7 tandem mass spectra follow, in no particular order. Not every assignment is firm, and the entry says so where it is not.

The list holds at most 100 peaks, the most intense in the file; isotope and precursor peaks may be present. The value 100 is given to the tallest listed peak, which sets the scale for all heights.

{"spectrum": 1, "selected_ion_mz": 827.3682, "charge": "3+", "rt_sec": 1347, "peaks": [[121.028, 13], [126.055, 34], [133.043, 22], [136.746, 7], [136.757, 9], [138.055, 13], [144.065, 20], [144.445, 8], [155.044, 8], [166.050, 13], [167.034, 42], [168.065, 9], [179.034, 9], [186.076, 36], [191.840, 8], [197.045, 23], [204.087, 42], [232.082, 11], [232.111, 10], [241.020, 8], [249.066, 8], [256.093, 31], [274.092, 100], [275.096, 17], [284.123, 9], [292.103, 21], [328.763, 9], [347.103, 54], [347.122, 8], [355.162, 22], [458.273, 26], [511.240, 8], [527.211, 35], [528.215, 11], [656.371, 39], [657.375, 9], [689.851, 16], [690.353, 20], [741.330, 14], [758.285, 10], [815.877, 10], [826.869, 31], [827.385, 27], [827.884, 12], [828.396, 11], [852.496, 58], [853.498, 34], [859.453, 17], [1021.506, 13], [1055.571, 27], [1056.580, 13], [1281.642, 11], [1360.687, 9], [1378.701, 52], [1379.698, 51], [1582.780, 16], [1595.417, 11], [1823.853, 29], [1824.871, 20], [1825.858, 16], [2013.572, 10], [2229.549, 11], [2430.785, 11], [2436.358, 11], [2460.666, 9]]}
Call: no confident match

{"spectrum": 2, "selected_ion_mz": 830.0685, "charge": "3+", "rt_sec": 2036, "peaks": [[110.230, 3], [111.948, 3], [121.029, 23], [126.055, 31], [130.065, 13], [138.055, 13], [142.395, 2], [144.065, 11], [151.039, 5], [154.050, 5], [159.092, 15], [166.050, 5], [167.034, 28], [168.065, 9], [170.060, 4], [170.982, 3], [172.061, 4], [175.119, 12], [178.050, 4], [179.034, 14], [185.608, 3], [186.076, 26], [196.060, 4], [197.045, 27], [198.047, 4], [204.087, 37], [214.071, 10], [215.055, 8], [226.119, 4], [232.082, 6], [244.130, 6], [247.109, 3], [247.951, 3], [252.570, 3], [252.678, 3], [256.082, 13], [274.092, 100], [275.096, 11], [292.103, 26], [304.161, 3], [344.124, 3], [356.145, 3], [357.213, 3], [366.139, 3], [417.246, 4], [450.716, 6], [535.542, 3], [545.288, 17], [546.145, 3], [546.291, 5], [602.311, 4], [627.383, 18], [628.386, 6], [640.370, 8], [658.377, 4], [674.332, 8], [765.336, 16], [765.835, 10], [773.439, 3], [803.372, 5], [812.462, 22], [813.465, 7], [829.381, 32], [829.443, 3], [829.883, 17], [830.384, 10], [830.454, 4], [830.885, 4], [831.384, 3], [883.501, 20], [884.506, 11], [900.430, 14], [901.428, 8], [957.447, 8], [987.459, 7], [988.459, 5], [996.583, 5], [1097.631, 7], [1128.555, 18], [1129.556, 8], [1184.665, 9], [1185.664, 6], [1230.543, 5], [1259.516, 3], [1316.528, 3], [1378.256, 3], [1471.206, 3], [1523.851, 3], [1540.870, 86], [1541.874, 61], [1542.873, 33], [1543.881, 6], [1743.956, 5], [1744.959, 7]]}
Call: AATLSTLAGQPLLER and O-linked sugar of composition HexNAc1Hex1NeuAc2 (+947.323 Da), position not fixed by the fragments - fairly high
Peak labels:
| m/z | ion |
|---|---|
| 138.055 | HexNAc fragment |
| 144.065 | HexNAc fragment |
| 168.065 | HexNAc-2H2O |
| 175.119 | y1 |
| 186.076 | HexNAc-H2O |
| 204.087 | HexNAc |
| 226.119 | b3-18 |
| 244.130 | b3 |
| 274.092 | NeuAc-H2O |
| 275.096 | NeuAc-H2O 13C |
| 292.103 | NeuAc |
| 304.161 | y2 |
| 357.213 | b4 |
| 366.139 | HexHexNAc |
| 417.246 | y3 |
| 545.288 | b6 |
| 546.291 | b6 13C |
| 627.383 | y5 |
| 628.386 | y5 13C |
| 640.370 | b7-18 |
| 658.377 | b7 |
| 812.462 | y7 |
| 813.465 | y7 13C |
| 883.501 | y8 |
| 884.506 | y8 13C |
| 996.583 | y9 |
| 1097.631 | y10 |
| 1184.665 | y11 |
| 1185.664 | y11 13C |
| 1540.870 | Y0 |
| 1541.874 | Y0 13C |
| 1542.873 | Y0 13C2 |
| 1543.881 | Y0 13C3 |
| 1743.956 | Y1 |
| 1744.959 | Y1 13C |

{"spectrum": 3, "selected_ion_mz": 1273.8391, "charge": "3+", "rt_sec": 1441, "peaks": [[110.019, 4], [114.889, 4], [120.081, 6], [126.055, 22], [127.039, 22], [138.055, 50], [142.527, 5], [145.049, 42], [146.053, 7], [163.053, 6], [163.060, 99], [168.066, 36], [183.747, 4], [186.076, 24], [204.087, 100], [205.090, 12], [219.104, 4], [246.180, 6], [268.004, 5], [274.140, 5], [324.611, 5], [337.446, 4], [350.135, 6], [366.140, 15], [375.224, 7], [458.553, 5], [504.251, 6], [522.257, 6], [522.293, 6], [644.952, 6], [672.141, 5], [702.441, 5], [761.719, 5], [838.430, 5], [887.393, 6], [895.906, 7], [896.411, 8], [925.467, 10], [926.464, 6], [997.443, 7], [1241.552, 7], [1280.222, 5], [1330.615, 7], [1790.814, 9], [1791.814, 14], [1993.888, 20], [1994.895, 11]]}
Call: FSDSLDSN(HexNAc2Hex10)SSTQFEVK at M+2 - fairly high
Peak labels:
| m/z | ion |
|---|---|
| 120.081 | imm(F) |
| 138.055 | HexNAc fragment |
| 168.066 | HexNAc-2H2O |
| 186.076 | HexNAc-H2O |
| 204.087 | HexNAc |
| 205.090 | HexNAc 13C |
| 246.180 | y2 |
| 350.135 | b3 |
| 366.140 | HexHexNAc |
| 375.224 | y3 |
| 522.293 | y4 |
| 838.430 | y7 |
| 895.906 | Y0^2 |
| 896.411 | Y0^2 13C |
| 925.467 | y8 |
| 926.464 | y8 13C |
| 997.443 | Y1^2 |
| 1241.552 | y11 |
| 1790.814 | Y0 |
| 1791.814 | Y0 13C |
| 1993.888 | Y1 |
| 1994.895 | Y1 13C |

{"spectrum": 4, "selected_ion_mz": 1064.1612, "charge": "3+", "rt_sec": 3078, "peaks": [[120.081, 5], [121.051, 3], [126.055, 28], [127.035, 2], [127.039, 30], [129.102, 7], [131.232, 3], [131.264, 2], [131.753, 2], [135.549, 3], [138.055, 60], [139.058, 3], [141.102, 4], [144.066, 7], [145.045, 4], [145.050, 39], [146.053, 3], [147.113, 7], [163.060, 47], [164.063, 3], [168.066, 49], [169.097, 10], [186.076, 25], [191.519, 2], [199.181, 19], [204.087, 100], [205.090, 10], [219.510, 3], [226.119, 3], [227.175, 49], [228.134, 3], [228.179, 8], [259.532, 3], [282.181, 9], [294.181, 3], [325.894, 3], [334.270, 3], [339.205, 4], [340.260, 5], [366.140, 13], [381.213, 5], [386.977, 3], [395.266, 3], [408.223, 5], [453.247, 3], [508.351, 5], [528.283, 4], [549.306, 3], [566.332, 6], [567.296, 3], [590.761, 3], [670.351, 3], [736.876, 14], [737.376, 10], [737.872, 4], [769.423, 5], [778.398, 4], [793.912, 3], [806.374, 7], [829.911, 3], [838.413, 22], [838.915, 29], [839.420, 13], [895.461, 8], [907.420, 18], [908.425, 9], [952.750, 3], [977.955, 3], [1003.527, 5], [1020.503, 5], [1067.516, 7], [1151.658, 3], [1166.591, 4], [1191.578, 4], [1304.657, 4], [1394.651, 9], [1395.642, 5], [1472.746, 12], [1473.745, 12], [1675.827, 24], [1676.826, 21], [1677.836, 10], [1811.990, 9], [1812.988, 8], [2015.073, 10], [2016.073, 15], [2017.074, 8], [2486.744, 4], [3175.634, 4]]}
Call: ILIPALGN(HexNAc2Hex6)ITYDFSFK - fairly high
Peak labels:
| m/z | ion |
|---|---|
| 120.081 | imm(F) |
| 129.102 | y1-18 |
| 138.055 | HexNAc fragment |
| 139.058 | HexNAc fragment 13C |
| 141.102 | int. PA-28 |
| 144.066 | HexNAc fragment |
| 147.113 | y1 |
| 168.066 | HexNAc-2H2O |
| 169.097 | int. PA |
| 186.076 | HexNAc-H2O |
| 199.181 | a2 |
| 204.087 | HexNAc |
| 205.090 | HexNAc 13C |
| 227.175 | b2 |
| 228.134 | int. NI |
| 228.179 | b2 13C |
| 282.181 | int. IPA |
| 294.181 | y2 |
| 339.205 | int. PALG |
| 340.260 | b3 |
| 366.140 | HexHexNAc |
| 381.213 | y3 |
| 395.266 | int. LIPA |
| 453.247 | int. PALGN |
| 508.351 | b5 |
| 528.283 | y4 |
| 566.332 | int. PALGNI |
| 736.876 | y13^2 |
| 737.376 | y13^2 13C |
| 737.872 | y13^2 13C2 |
| 806.374 | y6 |
| 907.420 | y7 |
| 908.425 | y7 13C |
| 1020.503 | y8 |
| 1191.578 | y10 |
| 1304.657 | y11 |
| 1472.746 | y13 |
| 1473.745 | y13 13C |
| 1811.990 | Y0 |
| 1812.988 | Y0 13C |
| 2015.073 | Y1 |
| 2016.073 | Y1 13C |
| 2017.074 | Y1 13C2 |

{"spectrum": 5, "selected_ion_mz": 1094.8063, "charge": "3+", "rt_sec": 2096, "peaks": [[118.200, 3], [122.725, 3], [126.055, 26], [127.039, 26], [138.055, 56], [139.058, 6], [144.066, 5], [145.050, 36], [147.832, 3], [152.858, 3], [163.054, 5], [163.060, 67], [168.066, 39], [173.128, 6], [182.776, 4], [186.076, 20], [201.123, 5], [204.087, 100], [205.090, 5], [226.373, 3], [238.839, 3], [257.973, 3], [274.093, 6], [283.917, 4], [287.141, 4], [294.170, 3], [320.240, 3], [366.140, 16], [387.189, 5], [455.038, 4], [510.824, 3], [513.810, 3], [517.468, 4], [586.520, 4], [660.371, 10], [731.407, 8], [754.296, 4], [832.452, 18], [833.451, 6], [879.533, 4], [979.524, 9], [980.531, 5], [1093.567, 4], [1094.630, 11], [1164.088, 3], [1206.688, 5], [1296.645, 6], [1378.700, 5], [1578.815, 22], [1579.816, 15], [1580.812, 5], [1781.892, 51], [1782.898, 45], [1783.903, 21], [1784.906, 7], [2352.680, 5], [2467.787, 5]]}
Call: SLGEVN(HexNAc2Hex8)FTATAEALR at M+1 - fairly high
Peak labels:
| m/z | ion |
|---|---|
| 138.055 | HexNAc fragment |
| 139.058 | HexNAc fragment 13C |
| 144.066 | HexNAc fragment |
| 168.066 | HexNAc-2H2O |
| 173.128 | a2 |
| 186.076 | HexNAc-H2O |
| 201.123 | b2 |
| 204.087 | HexNAc |
| 205.090 | HexNAc 13C |
| 366.140 | HexHexNAc |
| 387.189 | b4 |
| 660.371 | y6 |
| 731.407 | y7 |
| 832.452 | y8 |
| 833.451 | y8 13C |
| 979.524 | y9 |
| 980.531 | y9 13C |
| 1378.700 | y13 |
| 1578.815 | Y0 |
| 1579.816 | Y0 13C |
| 1580.812 | Y0 13C2 |
| 1781.892 | Y1 |
| 1782.898 | Y1 13C |
| 1783.903 | Y1 13C2 |
| 1784.906 | Y1 13C3 |

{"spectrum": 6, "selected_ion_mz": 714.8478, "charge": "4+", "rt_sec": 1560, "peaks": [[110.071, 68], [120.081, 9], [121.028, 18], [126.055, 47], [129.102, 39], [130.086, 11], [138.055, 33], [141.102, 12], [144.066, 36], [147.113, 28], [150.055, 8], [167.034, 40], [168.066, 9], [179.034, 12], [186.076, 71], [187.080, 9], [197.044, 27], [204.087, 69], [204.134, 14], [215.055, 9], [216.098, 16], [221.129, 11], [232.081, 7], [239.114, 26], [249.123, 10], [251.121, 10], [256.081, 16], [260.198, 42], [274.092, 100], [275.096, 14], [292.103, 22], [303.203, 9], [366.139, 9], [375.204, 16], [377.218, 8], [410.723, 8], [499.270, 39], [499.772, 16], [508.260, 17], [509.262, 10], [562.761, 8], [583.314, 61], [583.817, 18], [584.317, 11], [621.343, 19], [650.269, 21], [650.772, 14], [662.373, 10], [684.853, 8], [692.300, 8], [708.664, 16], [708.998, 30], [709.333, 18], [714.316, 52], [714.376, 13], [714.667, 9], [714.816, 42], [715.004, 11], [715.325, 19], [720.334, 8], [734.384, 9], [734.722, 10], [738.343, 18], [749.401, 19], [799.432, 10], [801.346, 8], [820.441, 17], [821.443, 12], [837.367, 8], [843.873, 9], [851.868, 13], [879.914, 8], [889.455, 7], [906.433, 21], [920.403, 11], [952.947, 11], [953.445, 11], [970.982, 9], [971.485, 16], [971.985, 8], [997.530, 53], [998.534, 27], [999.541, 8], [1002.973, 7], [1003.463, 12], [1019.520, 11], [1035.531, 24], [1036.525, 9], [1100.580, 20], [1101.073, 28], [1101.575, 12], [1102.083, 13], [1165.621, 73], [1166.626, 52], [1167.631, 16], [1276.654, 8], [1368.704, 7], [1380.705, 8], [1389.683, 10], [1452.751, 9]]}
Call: KTFMLQASQPAPTHSSLDIK with O-linked sugar of composition HexNAc1Hex1NeuAc1 (+656.228 Da) (unlocalised) - fairly high
Peak labels:
| m/z | ion |
|---|---|
| 110.071 | imm(H) |
| 120.081 | imm(F) |
| 129.102 | y1-18 |
| 130.086 | y1-17 |
| 138.055 | HexNAc fragment |
| 144.066 | HexNAc fragment |
| 147.113 | y1 |
| 168.066 | HexNAc-2H2O |
| 186.076 | HexNAc-H2O |
| 187.080 | HexNAc-H2O 13C |
| 204.087 | HexNAc |
| 216.098 | int. SQ |
| 221.129 | int. TF-28 |
| 239.114 | int. TH |
| 249.123 | int. TF |
| 260.198 | y2 |
| 274.092 | NeuAc-H2O |
| 275.096 | NeuAc-H2O 13C |
| 292.103 | NeuAc |
| 366.139 | HexHexNAc |
| 375.204 | b6^2 |
| 377.218 | b3 |
| 410.723 | b7^2 |
| 499.270 | y9^2 |
| 499.772 | y9^2 13C |
| 508.260 | b4 |
| 509.262 | b4 13C |
| 583.314 | y11^2 |
| 583.817 | y11^2 13C |
| 584.317 | y11^2 13C2 |
| 621.343 | b5 |
| 662.373 | y6 |
| 749.401 | b6 |
| 799.432 | y7 |
| 820.441 | b7 |
| 821.443 | b7 13C |
| 889.455 | b8-18 |
| 970.982 | b18^2 |
| 971.485 | b18^2 13C |
| 971.985 | b18^2 13C2 |
| 997.530 | y9 |
| 998.534 | y9 13C |
| 999.541 | y9 13C2 |
| 1035.531 | b9 |
| 1036.525 | b9 13C |
| 1100.580 | Y0^2 |
| 1101.073 | Y0^2 13C |
| 1101.575 | Y0^2 13C2 |
| 1102.083 | Y0^2 13C3 |
| 1165.621 | y11 |
| 1166.626 | y11 13C |
| 1167.631 | y11 13C2 |
| 1276.654 | y12-17 |
| 1380.705 | y13 |

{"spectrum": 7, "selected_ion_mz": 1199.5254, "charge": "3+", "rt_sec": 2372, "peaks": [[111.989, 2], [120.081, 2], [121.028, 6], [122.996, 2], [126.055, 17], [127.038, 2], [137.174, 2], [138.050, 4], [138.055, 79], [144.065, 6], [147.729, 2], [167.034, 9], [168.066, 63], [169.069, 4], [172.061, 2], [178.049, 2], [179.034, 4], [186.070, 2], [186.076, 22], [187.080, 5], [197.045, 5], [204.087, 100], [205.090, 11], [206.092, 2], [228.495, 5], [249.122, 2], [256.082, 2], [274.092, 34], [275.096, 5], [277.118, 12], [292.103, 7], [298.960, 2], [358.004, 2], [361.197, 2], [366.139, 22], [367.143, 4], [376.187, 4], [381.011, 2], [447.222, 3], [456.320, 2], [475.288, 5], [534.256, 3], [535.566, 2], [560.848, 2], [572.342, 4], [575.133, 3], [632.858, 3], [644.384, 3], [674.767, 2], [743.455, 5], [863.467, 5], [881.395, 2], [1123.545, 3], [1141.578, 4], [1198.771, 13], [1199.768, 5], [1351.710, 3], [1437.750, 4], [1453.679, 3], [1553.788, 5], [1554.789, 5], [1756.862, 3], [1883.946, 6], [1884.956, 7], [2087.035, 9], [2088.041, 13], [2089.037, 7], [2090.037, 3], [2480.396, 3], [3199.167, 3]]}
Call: FEVASPLYN(HexNAc3Hex5NeuAc1)TTWSAGLK at M+2 - fairly high
Peak labels:
| m/z | ion |
|---|---|
| 120.081 | imm(F) |
| 138.055 | HexNAc fragment |
| 144.065 | HexNAc fragment |
| 168.066 | HexNAc-2H2O |
| 169.069 | HexNAc-2H2O 13C |
| 186.076 | HexNAc-H2O |
| 187.080 | HexNAc-H2O 13C |
| 204.087 | HexNAc |
| 205.090 | HexNAc 13C |
| 206.092 | HexNAc 13C2 |
| 249.122 | a2 |
| 274.092 | NeuAc-H2O |
| 275.096 | NeuAc-H2O 13C |
| 277.118 | b2 |
| 292.103 | NeuAc |
| 366.139 | HexHexNAc |
| 367.143 | HexHexNAc 13C |
| 376.187 | b3 |
| 447.222 | b4 |
| 475.288 | y5 |
| 534.256 | b5 |
| 863.467 | y8 |
| 1123.545 | y10-17 |
| 1437.750 | y13 |
| 1883.946 | Y0 |
| 1884.956 | Y0 13C |
| 2087.035 | Y1 |
| 2088.041 | Y1 13C |
| 2089.037 | Y1 13C2 |
| 2090.037 | Y1 13C3 |

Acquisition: Proteolytic enzyme: trypsin. MS/MS acquired on Q Exactive.